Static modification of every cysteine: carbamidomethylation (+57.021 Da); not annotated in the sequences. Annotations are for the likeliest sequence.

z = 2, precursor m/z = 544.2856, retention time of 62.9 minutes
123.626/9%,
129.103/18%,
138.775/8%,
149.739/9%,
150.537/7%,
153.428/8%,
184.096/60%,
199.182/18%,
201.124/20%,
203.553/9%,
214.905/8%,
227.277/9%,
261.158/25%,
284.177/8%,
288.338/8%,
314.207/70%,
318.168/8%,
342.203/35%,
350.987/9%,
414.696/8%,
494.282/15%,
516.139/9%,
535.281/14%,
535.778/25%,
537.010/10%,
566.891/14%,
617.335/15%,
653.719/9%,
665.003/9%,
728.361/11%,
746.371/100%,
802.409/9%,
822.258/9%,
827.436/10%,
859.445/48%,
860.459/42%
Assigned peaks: y1-H2O 129.103; a1 201.124; y2 261.158; a2 314.207; b2 342.203; precursor-H2O^2 535.281; precursor-NH3^2 535.778; y5 617.335; y6-H2O 728.361; y6 746.371; y7 859.445
First choice: K[+100.0160]LENLENK (confidence 0.98)
PTMs: succinylation on K1 | Monoisotopic mass: 1086.5557 Da | Explained intensity: 54% | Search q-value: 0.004 | Observed mass: 1086.557 Da

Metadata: The material is from Saccharomyces cerevisiae. Cleavage enzyme: trypsin. Recorded with HCD fragmentation (instrument: LTQ Orbitrap Elite).